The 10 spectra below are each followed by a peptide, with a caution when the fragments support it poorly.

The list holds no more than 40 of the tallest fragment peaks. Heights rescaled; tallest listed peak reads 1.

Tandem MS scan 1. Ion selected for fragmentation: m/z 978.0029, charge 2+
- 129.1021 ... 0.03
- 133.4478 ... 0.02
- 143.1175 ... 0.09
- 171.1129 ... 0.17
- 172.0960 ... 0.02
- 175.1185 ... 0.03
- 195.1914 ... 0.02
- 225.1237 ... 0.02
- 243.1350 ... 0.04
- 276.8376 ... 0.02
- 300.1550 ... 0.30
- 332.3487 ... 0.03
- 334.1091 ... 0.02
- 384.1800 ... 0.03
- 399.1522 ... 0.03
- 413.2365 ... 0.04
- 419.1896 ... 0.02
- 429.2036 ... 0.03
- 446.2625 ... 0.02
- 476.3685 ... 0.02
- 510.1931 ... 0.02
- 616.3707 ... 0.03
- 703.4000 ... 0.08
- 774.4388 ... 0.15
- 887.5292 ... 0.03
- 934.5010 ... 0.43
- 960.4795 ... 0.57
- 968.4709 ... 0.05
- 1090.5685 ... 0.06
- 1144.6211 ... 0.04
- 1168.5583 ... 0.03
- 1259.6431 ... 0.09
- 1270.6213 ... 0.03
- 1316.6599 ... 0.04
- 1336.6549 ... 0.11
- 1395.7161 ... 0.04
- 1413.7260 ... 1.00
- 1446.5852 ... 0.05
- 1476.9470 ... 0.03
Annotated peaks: {"446.2625": "y4", "616.3707": "y6", "703.4000": "y7", "774.4388": "y8", "887.5292": "y9", "1144.6211": "y11", "1259.6431": "y12", "1316.6599": "y13", "1413.7260": "y14", "171.1129": "b2", "300.1550": "b3", "413.2365": "b4", "129.1021": "y1-H2O", "1395.7161": "y14-H2O", "143.1175": "a2", "225.1237": "internal LE-H2O", "243.1350": "internal LE", "399.1522": "internal EPGN[+0.9840]"}
Ranked matches:
1. GLELEPGN[+0.9840]EQLASGLAEVK	0.98
PTMs: deamidation on N8
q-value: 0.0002
Protein's organism: Trichoplusia ni

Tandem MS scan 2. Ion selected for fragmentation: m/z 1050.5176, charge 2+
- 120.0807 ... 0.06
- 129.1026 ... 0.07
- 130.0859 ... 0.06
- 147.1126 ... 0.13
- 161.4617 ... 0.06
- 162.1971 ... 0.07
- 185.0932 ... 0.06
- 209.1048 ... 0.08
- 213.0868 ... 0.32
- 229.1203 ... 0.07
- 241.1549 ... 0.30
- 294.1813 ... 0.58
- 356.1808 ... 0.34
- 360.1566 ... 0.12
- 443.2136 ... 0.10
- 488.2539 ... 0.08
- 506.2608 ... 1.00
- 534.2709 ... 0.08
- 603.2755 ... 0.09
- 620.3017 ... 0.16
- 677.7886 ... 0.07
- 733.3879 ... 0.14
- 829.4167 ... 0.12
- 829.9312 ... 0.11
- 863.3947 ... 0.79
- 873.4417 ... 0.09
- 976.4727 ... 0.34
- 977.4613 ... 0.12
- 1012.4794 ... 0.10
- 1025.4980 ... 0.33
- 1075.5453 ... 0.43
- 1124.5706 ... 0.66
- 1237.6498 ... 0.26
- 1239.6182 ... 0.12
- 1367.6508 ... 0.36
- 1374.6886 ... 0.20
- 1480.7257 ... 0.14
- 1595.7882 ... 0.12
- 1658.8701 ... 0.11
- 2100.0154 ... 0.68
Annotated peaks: {"147.1126": "y1", "294.1813": "y2", "506.2608": "y4", "620.3017": "y5", "733.3879": "y6", "1025.4980": "y8", "1124.5706": "y9", "1237.6498": "y10", "1374.6886": "y11", "829.4167": "y14++", "241.1549": "b2", "356.1808": "b3", "443.2136": "b4", "863.3947": "b8", "976.4727": "b9", "1075.5453": "b10", "1367.6508": "b12", "1480.7257": "b13", "977.4613": "b17++", "129.1026": "y1-H2O", "130.0859": "y1-NH3", "488.2539": "y4-H2O", "603.2755": "y5-NH3", "2100.0154": "precursor", "185.0932": "internal SP", "209.1048": "internal AH", "213.0868": "internal PD", "229.1203": "internal LD", "360.1566": "internal PDF", "534.2709": "internal PDAHL", "120.0807": "imm F"}
Ranked matches:
1. [+27.9949]-VLDSPDAHLVYELNPDFK	0.85
PTMs: formylation on the N-terminus
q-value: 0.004
Protein's organism: Trichoplusia ni

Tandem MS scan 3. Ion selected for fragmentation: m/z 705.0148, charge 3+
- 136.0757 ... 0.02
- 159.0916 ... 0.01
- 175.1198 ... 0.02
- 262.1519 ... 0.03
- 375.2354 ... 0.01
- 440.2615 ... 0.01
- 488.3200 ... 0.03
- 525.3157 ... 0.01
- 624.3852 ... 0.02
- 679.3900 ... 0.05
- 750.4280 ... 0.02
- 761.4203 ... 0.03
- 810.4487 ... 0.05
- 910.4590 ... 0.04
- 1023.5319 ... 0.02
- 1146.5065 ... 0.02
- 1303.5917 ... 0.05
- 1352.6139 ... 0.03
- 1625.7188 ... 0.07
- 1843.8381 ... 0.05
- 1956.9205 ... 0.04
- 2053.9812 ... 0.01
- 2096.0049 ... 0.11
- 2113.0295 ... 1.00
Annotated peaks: {"175.1198": "y1", "262.1519": "y2", "375.2354": "y3", "488.3200": "y4", "761.4203": "y7", "1303.5917": "y12", "1843.8381": "y18", "1956.9205": "y19", "525.3157": "b5", "624.3852": "b6", "810.4487": "b8", "1352.6139": "b13", "1625.7188": "b16", "2113.0295": "precursor", "136.0757": "imm Y"}
Ranked matches:
1. RLPSAVADNAGYDSADLISR + a sodium ion in place of a proton (+21.982 Da) (site open)	0.90

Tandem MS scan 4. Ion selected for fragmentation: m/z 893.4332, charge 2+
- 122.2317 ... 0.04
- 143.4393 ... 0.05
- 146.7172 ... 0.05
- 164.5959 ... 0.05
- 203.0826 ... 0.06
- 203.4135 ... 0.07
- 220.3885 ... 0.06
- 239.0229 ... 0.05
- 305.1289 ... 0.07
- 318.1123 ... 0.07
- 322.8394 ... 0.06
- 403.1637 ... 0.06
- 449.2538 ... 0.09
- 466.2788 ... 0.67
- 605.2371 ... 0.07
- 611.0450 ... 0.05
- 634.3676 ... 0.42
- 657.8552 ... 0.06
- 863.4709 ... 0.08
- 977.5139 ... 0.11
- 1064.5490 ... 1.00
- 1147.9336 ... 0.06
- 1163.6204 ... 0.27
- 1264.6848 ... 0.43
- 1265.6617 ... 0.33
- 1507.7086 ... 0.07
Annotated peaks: {"466.2788": "y4", "634.3676": "y6", "863.4709": "y8", "977.5139": "y9", "1064.5490": "y10", "1163.6204": "y11", "1264.6848": "y12", "203.0826": "b2", "318.1123": "b3", "449.2538": "y4-NH3", "605.2371": "b6-H2O"}
Ranked matches:
1. MAN[+0.9840]GFTVSNTQPAPPPR	0.90
PTMs: deamidation on N3
Protein's organism: Trichoplusia ni

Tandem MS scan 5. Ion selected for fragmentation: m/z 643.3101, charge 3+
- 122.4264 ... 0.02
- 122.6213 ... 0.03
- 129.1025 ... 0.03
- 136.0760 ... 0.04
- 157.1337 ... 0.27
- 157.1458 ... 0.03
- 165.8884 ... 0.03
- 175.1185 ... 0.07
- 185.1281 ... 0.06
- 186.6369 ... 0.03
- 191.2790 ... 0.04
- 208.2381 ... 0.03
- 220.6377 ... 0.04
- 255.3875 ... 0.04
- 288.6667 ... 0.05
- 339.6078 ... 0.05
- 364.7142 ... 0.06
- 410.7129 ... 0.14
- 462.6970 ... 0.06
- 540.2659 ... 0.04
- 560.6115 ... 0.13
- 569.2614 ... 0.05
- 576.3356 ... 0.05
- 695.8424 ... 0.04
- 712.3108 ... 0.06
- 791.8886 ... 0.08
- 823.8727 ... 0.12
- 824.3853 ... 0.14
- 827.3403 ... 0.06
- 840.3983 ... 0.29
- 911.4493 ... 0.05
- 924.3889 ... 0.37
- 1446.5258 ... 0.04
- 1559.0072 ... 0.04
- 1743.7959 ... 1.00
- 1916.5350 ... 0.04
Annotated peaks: {"175.1185": "y1", "540.2659": "y4", "712.3108": "y6", "827.3403": "y7", "924.3889": "y8", "462.6970": "y8++", "823.8727": "y14++", "1743.7959": "y15", "185.1281": "b2", "157.1337": "a2"}
Ranked matches:
1. ALPPRPQPM[+15.9949]PN[+0.9840]GDMFSR	0.75
2. ALPP[+15.9949]RPQPMPN[+0.9840]GDMFSR	0.05
3. ALPPRP[+15.9949]QPMPN[+0.9840]GDMFSR	0.05
4. ALPPRPQP[+15.9949]MPN[+0.9840]GDMFSR	0.05
Localization is not certain.
Protein's organism: Trichoplusia ni

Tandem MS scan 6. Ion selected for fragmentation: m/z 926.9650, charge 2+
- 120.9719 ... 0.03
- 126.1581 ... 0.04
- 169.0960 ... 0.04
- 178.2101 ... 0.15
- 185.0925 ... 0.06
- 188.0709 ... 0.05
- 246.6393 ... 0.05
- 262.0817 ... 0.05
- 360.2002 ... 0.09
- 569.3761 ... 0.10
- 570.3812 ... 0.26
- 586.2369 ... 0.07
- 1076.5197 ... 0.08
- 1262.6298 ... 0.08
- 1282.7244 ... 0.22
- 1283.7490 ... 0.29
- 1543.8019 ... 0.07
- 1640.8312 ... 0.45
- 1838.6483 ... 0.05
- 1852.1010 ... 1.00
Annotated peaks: {"360.2002": "y3", "1076.5197": "y9", "1262.6298": "y11", "1543.8019": "y14", "1640.8312": "y15", "185.0925": "a2"}
Ranked matches:
1. DPPPALSVINC[+57.0215]TIN[+0.9840]GQR	0.80
2. DPPPALSVIN[+0.9840]C[+57.0215]TINGQR	0.10
Localization is not certain.

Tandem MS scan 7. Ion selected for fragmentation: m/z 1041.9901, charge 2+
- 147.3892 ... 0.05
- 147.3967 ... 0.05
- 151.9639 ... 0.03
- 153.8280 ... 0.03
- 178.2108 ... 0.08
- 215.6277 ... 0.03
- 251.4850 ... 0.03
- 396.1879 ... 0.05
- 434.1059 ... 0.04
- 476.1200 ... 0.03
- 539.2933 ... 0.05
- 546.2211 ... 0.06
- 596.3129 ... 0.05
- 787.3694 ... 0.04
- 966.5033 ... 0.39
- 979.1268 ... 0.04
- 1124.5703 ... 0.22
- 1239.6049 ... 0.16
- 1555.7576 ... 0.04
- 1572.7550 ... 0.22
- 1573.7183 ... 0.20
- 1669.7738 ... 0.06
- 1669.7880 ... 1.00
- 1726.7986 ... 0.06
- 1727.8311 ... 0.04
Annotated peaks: {"539.2933": "y5", "596.3129": "y6", "966.5033": "y10", "1124.5703": "y12", "1239.6049": "y13", "1572.7550": "y16", "1669.7880": "y17", "1726.7986": "y18", "396.1879": "b5-H2O", "546.2211": "internal PP[+15.9949]GYD"}
Ranked matches:
1. EGVAGPP[+15.9949]GYDGTP[+15.9949]GSLGPP[+15.9949]GPR	0.35

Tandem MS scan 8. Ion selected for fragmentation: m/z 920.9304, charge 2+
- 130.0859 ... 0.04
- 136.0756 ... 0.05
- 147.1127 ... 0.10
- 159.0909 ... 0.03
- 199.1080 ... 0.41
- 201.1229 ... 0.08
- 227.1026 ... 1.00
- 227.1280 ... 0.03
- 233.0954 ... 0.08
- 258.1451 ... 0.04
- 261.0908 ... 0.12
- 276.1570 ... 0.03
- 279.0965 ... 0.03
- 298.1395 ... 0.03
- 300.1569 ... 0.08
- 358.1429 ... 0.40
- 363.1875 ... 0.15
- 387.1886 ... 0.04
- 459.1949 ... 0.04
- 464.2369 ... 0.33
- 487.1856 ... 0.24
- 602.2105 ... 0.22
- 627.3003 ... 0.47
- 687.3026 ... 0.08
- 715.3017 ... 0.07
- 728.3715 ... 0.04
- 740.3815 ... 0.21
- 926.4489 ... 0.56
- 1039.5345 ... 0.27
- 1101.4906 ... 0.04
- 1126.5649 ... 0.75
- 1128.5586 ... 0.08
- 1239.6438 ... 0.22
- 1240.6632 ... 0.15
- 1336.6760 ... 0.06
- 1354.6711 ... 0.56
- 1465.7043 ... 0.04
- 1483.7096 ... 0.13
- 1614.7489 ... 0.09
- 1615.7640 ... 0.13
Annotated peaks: {"147.1127": "y1", "276.1570": "y2", "363.1875": "y3", "464.2369": "y4", "627.3003": "y5", "740.3815": "y6", "926.4489": "y8", "1039.5345": "y9", "1126.5649": "y10", "1239.6438": "y11", "1354.6711": "y12", "1483.7096": "y13", "1614.7489": "y14", "227.1026": "b2", "358.1429": "b3", "487.1856": "b4", "602.2105": "b5", "715.3017": "b6", "1101.4906": "b10", "130.0859": "y1-NH3", "258.1451": "y2-H2O", "1336.6760": "y12-H2O", "1465.7043": "y13-H2O", "199.1080": "a2", "687.3026": "a6", "201.1229": "internal LS", "233.0954": "internal EM-CO", "261.0908": "internal EM", "300.1569": "internal IGE", "387.1886": "internal SIGE", "136.0756": "imm Y", "1615.7640": "y14 isotope"}
Ranked matches:
1. PEMEN[+0.9840]LSIGEIYTSEK	0.99
PTMs: deamidation on N5
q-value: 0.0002
Protein's organism: Trichoplusia ni

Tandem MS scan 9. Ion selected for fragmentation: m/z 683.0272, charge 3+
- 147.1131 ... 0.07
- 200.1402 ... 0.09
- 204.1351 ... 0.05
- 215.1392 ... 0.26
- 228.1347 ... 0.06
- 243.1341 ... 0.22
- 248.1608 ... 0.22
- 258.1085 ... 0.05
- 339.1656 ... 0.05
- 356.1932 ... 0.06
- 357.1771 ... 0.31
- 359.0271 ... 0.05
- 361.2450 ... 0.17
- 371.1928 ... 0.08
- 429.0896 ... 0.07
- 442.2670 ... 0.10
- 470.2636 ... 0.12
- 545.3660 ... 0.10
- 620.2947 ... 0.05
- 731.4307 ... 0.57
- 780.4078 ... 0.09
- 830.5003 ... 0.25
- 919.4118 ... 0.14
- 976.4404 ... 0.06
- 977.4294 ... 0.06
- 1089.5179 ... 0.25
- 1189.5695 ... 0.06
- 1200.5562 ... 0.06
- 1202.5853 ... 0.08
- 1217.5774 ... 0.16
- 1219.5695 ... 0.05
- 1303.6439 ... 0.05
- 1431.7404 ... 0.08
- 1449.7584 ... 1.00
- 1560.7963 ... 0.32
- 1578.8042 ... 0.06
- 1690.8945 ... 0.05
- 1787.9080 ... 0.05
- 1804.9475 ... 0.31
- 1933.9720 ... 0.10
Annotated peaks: {"147.1131": "y1", "248.1608": "y2", "361.2450": "y3", "545.3660": "y5", "731.4307": "y7", "830.5003": "y8", "1449.7584": "y14", "1690.8945": "y16", "1804.9475": "y17", "1933.9720": "y18", "243.1341": "b2", "357.1771": "b3", "470.2636": "b4", "919.4118": "b8", "1089.5179": "b10", "1217.5774": "b11", "1431.7404": "y14-H2O", "1560.7963": "y15-NH3", "780.4078": "y15-H2O++", "1787.9080": "y17-NH3", "339.1656": "b3-H2O", "1200.5562": "b11-NH3", "215.1392": "a2", "442.2670": "a4", "200.1402": "internal NL-CO", "228.1347": "internal NL", "258.1085": "internal GEA", "356.1932": "internal NLQ", "371.1928": "internal GEAI"}
Ranked matches:
1. LENLQPSDLGQVGEAIITK, carrying a sodium ion in place of a proton (+21.982 Da) at an undetermined site	0.90

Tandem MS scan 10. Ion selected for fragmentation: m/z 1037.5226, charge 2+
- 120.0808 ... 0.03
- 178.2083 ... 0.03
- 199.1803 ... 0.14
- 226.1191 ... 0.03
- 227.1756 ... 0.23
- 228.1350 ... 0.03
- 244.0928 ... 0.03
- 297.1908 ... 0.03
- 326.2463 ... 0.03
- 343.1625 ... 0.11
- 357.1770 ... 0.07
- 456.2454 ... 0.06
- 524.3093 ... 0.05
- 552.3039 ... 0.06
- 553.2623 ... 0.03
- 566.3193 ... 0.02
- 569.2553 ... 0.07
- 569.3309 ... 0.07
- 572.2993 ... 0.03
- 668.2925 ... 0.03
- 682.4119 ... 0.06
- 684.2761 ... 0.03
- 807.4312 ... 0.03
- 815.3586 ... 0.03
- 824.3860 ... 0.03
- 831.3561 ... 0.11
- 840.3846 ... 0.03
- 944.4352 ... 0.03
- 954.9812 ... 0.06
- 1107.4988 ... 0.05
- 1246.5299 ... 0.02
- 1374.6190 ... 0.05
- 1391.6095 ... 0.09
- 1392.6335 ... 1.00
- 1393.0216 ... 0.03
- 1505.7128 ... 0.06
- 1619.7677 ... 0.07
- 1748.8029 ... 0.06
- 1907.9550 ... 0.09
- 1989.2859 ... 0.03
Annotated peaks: none made
Ranked matches: not identified

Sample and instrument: Species in the dataset: Spodoptera frugiperda and Trichoplusia ni. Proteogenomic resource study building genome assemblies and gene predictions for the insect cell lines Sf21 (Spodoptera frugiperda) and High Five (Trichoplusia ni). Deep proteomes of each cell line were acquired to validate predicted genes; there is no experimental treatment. Enzymatic digestion was performed using trypsin. Fragments with a clear isotope pattern were recalculated as singly charged ions.